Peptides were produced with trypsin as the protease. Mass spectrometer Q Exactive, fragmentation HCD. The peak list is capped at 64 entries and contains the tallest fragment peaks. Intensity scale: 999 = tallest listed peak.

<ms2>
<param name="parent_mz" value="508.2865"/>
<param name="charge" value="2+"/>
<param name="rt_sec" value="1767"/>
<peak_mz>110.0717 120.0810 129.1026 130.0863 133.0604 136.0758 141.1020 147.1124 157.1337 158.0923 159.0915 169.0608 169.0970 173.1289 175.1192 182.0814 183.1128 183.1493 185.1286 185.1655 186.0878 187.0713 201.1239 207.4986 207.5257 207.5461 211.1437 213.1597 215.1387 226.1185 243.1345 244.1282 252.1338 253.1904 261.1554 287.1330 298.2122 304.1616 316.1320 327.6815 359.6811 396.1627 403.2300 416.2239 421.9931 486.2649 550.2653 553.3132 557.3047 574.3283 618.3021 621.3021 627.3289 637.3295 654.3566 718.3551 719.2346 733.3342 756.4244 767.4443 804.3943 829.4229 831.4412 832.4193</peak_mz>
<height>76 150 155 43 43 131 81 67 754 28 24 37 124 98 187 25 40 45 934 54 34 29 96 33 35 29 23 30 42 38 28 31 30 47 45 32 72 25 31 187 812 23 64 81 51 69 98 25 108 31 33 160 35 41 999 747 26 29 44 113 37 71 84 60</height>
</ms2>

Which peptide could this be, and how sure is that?
ALLPAM(ox)VER, 0.99

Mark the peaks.
mz,ion
654.3566,y6-CH4SO
185.1286,b2
359.6811,y6^2
157.1337,a2
718.3551,y6
175.1192,y1
327.6815,y6-CH4SO^2
621.3021,y5
169.0970,internal PA
767.4443,y7-CH4SO
557.3047,y5-CH4SO
550.2653,y4
831.4412,y7
141.1020,internal PA-CO
416.2239,y7^2
298.2122,b3
486.2649,y4-CH4SO
403.2300,y3
183.1493,internal LP-CO
287.1330,y2-NH3
316.1320,internal PAM(ox)
158.0923,y1-NH3
304.1616,y2
211.1437,internal LP

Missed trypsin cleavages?
The peptide contains none.

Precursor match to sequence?
Theoretical m/z = 508.2839, thus error = +5.2 ppm.